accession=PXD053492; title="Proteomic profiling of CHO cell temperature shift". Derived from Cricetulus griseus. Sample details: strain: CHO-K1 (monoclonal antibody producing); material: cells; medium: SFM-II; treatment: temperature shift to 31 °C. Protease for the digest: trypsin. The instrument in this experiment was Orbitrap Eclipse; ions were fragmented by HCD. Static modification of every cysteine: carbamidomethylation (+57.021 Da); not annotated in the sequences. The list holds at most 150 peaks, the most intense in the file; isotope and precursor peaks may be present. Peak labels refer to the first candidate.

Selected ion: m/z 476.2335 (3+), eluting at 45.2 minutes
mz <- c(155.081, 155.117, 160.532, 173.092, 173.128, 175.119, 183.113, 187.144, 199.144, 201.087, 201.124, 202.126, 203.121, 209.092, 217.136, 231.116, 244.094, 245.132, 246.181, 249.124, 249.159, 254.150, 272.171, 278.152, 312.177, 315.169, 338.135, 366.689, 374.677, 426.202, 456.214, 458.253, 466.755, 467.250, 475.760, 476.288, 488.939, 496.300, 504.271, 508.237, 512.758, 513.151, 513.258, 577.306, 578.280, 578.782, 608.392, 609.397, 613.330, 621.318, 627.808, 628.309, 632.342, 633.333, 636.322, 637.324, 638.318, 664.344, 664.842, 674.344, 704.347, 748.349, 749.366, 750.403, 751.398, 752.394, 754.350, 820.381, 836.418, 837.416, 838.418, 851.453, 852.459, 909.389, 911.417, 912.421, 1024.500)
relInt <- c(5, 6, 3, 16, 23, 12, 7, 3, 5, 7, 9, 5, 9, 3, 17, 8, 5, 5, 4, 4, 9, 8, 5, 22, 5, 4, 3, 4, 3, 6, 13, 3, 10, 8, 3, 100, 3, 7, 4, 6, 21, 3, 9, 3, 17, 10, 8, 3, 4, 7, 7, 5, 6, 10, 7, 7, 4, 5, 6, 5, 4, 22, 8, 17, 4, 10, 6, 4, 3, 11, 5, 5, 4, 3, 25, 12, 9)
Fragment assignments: y7 at 911.417 | y6 at 748.349 | y8²⁺ at 512.758 | y9²⁺ at 578.280 | b2 at 173.092 | y7²⁺ at 456.214 | y1 at 175.119 | y7 M+1 at 912.421 | y5 at 633.333 | y9²⁺ M+1 at 578.782 | y8²⁺ M+1 at 513.258 | y8 at 1024.500 | b3-H2O at 254.150 | y10²⁺ at 627.808 | b2-H2O at 155.081 | y10²⁺ M+1 at 628.309 | b8 at 909.389 | y6²⁺ at 374.677
Rank 1: ATVMLYDDTNKR
Chance of being right: 99%
Modifications: none; Elemental formula: C60H99N17O21S; Error: -9.5 ppm; Intensity explained: 30%; Protein match: Vasodilator-stimulated phosphoprotein (Vasp, A0A9J7JY26); Protein's organism: Cricetulus griseus; Measured neutral mass: 1425.679 Da